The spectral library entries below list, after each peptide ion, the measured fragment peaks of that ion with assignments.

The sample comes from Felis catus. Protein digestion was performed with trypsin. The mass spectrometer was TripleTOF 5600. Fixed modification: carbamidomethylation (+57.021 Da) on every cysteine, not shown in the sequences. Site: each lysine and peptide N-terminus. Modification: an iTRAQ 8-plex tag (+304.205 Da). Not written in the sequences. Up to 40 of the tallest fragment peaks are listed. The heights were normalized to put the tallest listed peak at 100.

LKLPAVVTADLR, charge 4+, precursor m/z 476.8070
(139.087,7) / (141.100,21) / (143.111,6) / (145.101,9) / (147.111,7) / (149.118,7) / (156.115,5) / (158.093,6) <y1-NH3> /
(159.105,5) / (169.098,20) <internal PA> / (175.120,23) <y1> / (201.125,9) <internal VT> / (201.183,7) / (203.185,8) / (205.190,8) / (219.195,5) /
(221.197,6) / (223.202,5) / (271.178,10) <y2-NH3> / (288.120,8) <internal TAD> / (288.205,100) <y2> / (305.210,34) <intact tag> / (388.283,6) / (390.300,5) <a1> /
(403.232,6) <y3> / (418.293,34) <b1> / (435.318,8) / (461.300,11) / (468.345,9) / (474.268,9) <y4> / (575.315,25) <y5> / (674.381,31) <y6> /
(773.449,9) <y7> / (822.594,10) <a2> / (844.498,5) <y8> / (850.589,77) <b2> / (942.544,10) / (963.674,47) <b3> / (1103.765,7) / (1132.770,15)
How sure: firm, 99%